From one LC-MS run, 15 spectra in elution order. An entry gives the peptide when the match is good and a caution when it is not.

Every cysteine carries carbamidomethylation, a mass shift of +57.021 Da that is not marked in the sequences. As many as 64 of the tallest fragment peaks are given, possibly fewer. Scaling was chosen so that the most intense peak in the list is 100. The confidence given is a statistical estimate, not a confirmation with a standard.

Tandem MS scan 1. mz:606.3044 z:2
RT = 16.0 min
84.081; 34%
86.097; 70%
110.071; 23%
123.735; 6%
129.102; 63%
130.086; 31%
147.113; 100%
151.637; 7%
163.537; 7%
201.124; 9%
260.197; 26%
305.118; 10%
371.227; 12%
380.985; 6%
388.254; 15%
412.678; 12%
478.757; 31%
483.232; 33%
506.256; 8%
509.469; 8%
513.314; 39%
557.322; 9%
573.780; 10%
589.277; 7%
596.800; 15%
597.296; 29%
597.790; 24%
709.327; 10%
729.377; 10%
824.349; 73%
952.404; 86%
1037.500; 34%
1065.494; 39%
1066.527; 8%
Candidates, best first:
- [Gln->pyro-Glu]-QTNRPEDQIK	probable
Elemental formula: C50H82N16O19
From protein: Cytoplasmic aconitate hydratase (PSYICH_LOCUS13773, A0A9P0DBD9)
Location: 327-336
Protein's organism: Psylliodes chrysocephalus
Ions assigned: 147.113 = y1 | 952.404 = b8 | 824.349 = b7 | 86.097 = imm. L/I | 129.102 = y1-H2O | 1065.494 = b9 | 1037.500 = a9 | 84.081 = imm. K-NH3 | 483.232 = b4 | 130.086 = y1-NH3 | 597.296 = parent-H2O^2+ | 260.197 = y2 | 597.790 = parent-NH3^2+ | 388.254 = y3 | 412.678 = b7^2+ | 371.227 = y3-NH3 | 729.377 = y6 | 709.327 = b6

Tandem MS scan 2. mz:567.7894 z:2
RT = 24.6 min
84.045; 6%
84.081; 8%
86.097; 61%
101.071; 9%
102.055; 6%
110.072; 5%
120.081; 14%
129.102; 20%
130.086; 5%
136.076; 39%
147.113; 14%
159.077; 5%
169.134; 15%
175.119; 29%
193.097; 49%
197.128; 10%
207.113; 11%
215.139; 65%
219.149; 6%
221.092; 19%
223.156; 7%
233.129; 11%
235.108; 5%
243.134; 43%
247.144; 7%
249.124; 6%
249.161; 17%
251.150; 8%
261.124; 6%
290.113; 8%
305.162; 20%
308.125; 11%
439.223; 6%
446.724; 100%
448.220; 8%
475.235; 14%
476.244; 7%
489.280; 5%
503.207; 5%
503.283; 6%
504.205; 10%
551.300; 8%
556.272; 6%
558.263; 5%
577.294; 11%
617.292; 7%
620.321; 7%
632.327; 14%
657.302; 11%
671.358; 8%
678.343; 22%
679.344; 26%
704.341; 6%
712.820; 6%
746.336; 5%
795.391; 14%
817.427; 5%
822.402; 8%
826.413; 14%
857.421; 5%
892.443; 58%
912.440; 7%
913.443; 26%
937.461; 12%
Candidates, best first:
- IEPYENIEK	probable
Elemental formula: C51H79N11O18
From protein: Uncharacterized protein (PSYICH_LOCUS5437, A0A9P0GCH6)
Location: 293-301
Protein's organism: Psylliodes chrysocephalus
Ions assigned: 446.724 = y7^2+ | 215.139 = a2 | 86.097 = imm. L/I | 892.443 = y7 | 243.134 = b2 | 136.076 = imm. Y | 129.102 = y1-H2O | 795.391 = y6 | 632.327 = y5 | 147.113 = y1 | 233.129 = int PY-CO | 504.205 = int PYEN | 84.081 = imm. K-NH3 | 617.292 = int PYENI | 503.283 = y4 | 102.055 = imm. E | 261.124 = int PY | 84.045 = imm. E-H2O | 130.086 = y1-NH3 | 746.336 = b6

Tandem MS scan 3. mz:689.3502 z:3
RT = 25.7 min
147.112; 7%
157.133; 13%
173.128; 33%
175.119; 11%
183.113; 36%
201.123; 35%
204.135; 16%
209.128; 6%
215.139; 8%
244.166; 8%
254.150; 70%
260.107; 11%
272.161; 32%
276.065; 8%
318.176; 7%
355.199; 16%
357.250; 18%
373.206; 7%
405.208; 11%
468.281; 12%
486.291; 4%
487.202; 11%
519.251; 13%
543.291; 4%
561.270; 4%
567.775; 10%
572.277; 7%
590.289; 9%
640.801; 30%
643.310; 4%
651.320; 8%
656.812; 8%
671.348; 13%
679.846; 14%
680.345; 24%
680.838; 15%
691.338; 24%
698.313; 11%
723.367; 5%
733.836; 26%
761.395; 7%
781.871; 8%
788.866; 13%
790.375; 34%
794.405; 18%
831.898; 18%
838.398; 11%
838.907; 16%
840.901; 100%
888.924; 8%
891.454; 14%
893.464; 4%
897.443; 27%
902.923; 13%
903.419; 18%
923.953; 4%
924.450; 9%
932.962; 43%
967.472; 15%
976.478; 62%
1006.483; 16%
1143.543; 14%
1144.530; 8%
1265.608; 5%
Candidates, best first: not identified

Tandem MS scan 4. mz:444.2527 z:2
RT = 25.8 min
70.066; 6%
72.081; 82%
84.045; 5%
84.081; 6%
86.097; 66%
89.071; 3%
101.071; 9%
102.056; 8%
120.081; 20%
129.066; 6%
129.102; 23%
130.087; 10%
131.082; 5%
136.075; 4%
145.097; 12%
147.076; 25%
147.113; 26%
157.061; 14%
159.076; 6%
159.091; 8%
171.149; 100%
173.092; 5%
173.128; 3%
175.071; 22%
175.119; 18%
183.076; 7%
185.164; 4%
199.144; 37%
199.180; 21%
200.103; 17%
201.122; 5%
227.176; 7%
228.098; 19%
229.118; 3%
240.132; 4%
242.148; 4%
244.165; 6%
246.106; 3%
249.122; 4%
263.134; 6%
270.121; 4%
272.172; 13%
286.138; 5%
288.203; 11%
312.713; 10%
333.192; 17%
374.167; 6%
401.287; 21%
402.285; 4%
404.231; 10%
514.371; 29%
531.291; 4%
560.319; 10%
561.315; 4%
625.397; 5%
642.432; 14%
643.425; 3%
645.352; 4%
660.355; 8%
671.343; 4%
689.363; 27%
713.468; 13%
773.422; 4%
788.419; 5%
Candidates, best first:
- VVEGVAWK	probable
Elemental formula: C42H66N10O11
From protein: threonine--tRNA ligase (PSYICH_LOCUS6864, A0A9P0CRA3)
Location: 78-85
Protein's organism: Psylliodes chrysocephalus
Ions assigned: 171.149 = a2 | 72.081 = imm. V | 199.144 = b2 | 689.363 = y6 | 147.113 = y1 | 129.102 = y1-H2O | 333.192 = y2 | 130.087 = y1-NH3 | 560.319 = y5 | 404.231 = y3 | 159.091 = imm. W | 102.056 = imm. E | 84.081 = imm. K-NH3 | 84.045 = imm. E-H2O | 286.138 = int VEG

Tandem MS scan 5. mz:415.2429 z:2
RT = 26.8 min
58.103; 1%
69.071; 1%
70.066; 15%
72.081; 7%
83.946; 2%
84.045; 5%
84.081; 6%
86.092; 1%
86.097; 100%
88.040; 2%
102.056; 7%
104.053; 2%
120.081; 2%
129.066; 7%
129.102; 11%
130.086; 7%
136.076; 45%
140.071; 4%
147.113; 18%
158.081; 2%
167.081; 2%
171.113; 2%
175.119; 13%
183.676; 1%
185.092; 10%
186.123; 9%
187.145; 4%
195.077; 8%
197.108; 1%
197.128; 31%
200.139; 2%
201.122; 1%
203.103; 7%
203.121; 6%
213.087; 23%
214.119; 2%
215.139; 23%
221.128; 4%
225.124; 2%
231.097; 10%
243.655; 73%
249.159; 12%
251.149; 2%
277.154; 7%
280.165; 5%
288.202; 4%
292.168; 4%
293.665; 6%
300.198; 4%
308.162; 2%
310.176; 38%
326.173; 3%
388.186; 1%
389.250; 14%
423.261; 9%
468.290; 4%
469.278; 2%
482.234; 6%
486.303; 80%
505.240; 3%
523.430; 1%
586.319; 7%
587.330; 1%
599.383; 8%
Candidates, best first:
- ETLPTLR	probable
Elemental formula: C36H64N10O12
From protein: Staphylococcal nuclease domain-containing protein 1 (PSYICH_LOCUS7864, A0A9P0CYG5)
Location: 759-765
Protein's organism: Psylliodes chrysocephalus
Ions assigned: 86.097 = imm. L/I | 486.303 = y4 | 243.655 = y4^2+ | 197.128 = int TL-H2O | 215.139 = int TL | 213.087 = b2-H2O | 70.066 = imm. P | 389.250 = y3 | 175.119 = y1 | 231.097 = b2 | 599.383 = y5 | 203.103 = a2 | 102.056 = a1 | 84.045 = imm. E-H2O | 468.290 = y4-H2O | 187.145 = int TL-CO | 288.202 = y2 | 300.198 = y5^2+ | 326.173 = b3-H2O | 469.278 = y4-NH3

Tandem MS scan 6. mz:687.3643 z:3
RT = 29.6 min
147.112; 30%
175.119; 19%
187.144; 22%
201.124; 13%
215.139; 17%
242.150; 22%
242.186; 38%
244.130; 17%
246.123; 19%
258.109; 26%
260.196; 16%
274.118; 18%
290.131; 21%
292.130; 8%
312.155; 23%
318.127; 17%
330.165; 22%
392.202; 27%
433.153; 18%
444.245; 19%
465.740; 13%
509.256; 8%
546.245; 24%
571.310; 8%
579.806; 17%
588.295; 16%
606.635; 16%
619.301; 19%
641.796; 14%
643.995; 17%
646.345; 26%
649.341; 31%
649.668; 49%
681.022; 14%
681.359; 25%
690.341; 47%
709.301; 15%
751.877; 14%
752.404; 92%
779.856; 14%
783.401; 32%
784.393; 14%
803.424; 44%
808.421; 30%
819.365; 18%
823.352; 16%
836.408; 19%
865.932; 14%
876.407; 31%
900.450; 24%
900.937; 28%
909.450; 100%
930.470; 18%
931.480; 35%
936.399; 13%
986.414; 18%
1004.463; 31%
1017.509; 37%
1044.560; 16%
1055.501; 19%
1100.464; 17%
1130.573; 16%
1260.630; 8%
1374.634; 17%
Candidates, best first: no reliable match

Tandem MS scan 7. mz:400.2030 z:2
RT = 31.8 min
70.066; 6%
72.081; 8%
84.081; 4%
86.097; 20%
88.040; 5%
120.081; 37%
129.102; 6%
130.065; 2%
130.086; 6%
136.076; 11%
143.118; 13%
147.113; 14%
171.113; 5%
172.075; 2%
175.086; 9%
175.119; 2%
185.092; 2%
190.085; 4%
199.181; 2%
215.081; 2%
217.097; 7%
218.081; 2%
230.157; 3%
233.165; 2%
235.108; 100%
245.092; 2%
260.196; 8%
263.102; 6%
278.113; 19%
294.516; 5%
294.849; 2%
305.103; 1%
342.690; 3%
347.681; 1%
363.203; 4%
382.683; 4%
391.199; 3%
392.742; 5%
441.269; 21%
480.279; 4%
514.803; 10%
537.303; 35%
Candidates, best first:
- DFGGYIK	favoured
Ions assigned: 235.108 = a2 | 120.081 = imm. F | 537.303 = y5 | 86.097 = imm. L/I | 278.113 = int GGY | 147.113 = y1 | 136.076 = imm. Y | 260.196 = y2 | 129.102 = y1-H2O | 263.102 = b2 | 130.086 = y1-NH3 | 88.040 = a1 | 84.081 = imm. K-NH3 | 480.279 = y4 | 342.690 = y6^2+ | 391.199 = parent-H2O^2+ | 245.092 = b2-H2O

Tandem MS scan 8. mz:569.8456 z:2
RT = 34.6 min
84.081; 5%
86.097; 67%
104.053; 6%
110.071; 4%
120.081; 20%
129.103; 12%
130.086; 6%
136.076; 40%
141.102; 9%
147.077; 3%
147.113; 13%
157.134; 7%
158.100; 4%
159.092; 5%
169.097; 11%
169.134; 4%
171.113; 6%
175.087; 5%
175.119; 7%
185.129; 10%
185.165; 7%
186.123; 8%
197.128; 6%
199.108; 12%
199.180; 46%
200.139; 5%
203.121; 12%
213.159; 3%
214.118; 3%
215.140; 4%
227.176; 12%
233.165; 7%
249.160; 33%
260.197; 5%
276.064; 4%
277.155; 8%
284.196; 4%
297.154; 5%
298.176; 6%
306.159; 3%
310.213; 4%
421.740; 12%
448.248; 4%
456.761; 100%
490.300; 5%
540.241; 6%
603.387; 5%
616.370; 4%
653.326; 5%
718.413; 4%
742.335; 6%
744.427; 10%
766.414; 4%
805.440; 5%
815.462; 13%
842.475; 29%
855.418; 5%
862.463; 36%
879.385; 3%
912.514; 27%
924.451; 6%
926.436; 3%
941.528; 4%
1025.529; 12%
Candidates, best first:
- LIPAQNEILK	probable
Elemental formula: C52H91N13O15
From protein: UDP-glucuronosyltransferase (PSYICH_LOCUS7315, A0A9P0CNW4)
Location: 210-219
Protein's organism: Psylliodes chrysocephalus
Ions assigned: 456.761 = y8^2+ | 86.097 = imm. L/I | 199.180 = a2 | 862.463 = b8-NH3 | 912.514 = y8 | 815.462 = y7 | 147.113 = y1 | 129.103 = y1-H2O | 227.176 = b2 | 169.097 = int PA | 744.427 = y6 | 141.102 = int PA-CO | 540.241 = int PAQNE | 130.086 = y1-NH3 | 260.197 = y2 | 653.326 = int PAQNEI | 297.154 = int PAQ | 84.081 = imm. K-NH3 | 616.370 = y5 | 766.414 = b7 | 448.248 = y8-NH3^2+

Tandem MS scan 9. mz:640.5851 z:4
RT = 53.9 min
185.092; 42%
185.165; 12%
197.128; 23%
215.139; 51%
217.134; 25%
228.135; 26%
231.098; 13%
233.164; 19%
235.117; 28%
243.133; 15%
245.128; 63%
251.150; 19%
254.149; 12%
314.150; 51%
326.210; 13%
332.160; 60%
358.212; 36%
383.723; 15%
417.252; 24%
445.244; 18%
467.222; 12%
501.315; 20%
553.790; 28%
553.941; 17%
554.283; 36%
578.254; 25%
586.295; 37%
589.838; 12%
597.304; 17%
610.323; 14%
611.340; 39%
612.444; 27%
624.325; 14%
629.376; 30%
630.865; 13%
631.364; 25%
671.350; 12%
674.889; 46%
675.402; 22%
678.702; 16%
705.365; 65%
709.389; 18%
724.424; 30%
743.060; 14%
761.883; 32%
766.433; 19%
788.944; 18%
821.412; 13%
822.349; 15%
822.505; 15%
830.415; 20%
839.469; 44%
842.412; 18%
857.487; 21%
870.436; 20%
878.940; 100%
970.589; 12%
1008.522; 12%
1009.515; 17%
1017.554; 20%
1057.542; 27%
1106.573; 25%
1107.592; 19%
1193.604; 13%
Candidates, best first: no reliable match

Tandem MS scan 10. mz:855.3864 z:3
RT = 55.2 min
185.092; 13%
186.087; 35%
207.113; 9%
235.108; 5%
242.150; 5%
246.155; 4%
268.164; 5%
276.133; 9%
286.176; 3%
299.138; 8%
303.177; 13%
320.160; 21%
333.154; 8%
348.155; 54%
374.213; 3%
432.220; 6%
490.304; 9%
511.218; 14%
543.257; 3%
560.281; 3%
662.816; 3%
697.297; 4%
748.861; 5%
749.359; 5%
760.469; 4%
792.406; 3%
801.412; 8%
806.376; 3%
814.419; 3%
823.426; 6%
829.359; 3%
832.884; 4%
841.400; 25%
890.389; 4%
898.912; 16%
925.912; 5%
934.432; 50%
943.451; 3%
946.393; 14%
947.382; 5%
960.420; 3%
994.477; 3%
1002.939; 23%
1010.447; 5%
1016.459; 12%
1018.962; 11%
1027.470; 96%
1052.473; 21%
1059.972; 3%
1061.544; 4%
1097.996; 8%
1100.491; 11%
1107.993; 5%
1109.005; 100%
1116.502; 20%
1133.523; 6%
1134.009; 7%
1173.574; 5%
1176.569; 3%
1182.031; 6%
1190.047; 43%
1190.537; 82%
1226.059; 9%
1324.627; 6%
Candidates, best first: unidentified

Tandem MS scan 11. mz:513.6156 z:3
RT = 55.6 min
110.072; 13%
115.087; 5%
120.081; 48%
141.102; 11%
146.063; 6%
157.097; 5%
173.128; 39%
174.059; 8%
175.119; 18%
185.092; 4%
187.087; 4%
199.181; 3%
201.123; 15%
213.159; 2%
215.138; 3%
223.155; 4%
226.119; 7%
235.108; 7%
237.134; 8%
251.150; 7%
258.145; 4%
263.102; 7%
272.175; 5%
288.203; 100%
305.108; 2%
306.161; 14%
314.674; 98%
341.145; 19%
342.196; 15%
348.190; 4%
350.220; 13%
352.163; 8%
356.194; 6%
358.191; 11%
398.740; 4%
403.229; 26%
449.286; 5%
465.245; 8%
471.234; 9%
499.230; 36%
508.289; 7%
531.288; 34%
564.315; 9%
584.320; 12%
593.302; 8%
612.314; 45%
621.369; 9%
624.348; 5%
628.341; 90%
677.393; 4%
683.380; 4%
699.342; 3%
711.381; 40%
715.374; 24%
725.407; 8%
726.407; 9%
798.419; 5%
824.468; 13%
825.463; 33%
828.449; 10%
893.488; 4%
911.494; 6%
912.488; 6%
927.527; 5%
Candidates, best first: no peptide assigned

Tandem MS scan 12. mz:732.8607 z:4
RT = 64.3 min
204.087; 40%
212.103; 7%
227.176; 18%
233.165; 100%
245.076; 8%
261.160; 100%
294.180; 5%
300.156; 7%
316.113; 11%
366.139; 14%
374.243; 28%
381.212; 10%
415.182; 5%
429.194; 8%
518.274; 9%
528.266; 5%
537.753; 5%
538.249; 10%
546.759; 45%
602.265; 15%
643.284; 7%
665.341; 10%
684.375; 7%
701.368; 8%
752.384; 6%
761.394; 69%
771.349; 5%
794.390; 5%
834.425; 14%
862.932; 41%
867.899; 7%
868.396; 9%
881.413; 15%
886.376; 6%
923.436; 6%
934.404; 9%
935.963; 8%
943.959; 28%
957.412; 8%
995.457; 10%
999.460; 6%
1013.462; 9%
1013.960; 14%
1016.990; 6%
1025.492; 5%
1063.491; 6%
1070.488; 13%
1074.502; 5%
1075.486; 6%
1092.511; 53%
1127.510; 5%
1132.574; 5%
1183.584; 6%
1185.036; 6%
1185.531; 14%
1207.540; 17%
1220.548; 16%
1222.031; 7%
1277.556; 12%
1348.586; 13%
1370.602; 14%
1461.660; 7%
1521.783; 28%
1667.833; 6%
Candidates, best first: no reliable match

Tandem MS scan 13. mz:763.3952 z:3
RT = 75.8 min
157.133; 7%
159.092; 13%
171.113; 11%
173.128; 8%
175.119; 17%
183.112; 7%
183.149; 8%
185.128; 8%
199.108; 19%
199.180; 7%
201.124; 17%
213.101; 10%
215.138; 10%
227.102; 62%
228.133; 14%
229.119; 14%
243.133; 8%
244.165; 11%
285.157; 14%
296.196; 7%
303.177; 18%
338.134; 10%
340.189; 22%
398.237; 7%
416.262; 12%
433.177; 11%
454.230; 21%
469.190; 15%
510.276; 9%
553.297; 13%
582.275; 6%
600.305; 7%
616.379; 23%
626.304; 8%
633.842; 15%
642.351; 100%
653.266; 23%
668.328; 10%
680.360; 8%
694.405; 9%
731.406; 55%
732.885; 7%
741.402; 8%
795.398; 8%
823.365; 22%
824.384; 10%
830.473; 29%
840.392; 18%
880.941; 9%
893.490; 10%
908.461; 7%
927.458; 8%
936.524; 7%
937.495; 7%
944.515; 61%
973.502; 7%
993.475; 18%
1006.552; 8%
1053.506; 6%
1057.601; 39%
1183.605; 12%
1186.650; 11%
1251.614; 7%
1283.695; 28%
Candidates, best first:
- IPGLLEALETPTNVCSVYSPK	uncertain
Ions assigned: 823.365 = y7-NH3 | 840.392 = y7 | 244.165 = y2 | 694.405 = b7 | 626.304 = y11^2+ | 183.149 = a2 | 680.360 = y6 | 1251.614 = y11 | 936.524 = b9 | 1053.506 = y9

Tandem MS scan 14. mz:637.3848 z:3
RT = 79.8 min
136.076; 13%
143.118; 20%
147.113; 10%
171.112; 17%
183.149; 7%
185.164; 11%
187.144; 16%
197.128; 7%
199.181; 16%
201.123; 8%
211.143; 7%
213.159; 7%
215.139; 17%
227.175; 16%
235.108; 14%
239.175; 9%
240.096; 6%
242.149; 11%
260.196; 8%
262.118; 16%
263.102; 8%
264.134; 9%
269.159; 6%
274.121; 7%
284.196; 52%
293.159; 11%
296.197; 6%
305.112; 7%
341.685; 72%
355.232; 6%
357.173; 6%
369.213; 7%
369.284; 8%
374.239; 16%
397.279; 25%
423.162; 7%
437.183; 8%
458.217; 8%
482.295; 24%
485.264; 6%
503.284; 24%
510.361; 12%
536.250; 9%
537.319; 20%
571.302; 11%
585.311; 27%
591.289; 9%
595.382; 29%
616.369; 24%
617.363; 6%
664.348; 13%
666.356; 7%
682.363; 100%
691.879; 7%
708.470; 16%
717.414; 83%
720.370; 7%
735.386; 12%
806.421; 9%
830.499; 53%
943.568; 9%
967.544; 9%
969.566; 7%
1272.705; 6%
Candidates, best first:
- GLILLQAGNSLITLENLK	secure
Elemental formula: C86H152N22O26
From protein: Isoleucine--tRNA ligase, cytoplasmic (PSYICH_LOCUS5470, A0A9P0CJN0)
Location: 1097-1114
Protein's organism: Psylliodes chrysocephalus
Ions assigned: 717.414 = y6 | 830.499 = y7 | 284.196 = b3 | 397.279 = b4 | 503.284 = y4 | 616.369 = y5 | 143.118 = a2 | 171.112 = b2 | 374.239 = y3 | 510.361 = b5 | 147.113 = y1 | 967.544 = b10 | 943.568 = y8 | 369.284 = a4 | 260.196 = y2 | 691.879 = y13-H2O^2+ | 1272.705 = y12 | 355.232 = int LLQ | 357.173 = int LEN | 485.264 = y4-H2O

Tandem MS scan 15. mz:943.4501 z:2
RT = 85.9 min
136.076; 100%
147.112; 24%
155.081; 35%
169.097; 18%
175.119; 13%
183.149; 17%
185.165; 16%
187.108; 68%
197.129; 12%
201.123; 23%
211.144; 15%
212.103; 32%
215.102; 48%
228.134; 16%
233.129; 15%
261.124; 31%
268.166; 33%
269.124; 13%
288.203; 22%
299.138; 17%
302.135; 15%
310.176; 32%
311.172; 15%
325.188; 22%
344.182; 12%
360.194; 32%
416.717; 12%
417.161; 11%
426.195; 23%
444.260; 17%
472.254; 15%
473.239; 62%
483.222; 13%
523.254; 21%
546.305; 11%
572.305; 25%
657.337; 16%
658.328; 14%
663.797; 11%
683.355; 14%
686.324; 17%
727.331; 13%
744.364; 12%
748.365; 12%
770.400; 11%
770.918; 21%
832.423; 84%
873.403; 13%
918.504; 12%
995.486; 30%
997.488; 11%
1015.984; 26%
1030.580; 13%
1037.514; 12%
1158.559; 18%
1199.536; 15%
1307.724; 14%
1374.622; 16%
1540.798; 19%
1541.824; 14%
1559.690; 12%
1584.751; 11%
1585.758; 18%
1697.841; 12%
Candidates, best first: unassigned

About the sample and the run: Sample organism: Psylliodes chrysocephalus. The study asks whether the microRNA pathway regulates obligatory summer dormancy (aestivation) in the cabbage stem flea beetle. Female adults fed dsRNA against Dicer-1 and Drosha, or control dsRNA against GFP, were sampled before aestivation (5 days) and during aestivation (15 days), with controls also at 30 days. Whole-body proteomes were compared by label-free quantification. Recorded for this sample: material: whole body, adult females (pool of 4). Proteolysis: trypsin. For these measurements the instrument was Q Exactive and fragmentation was done by HCD.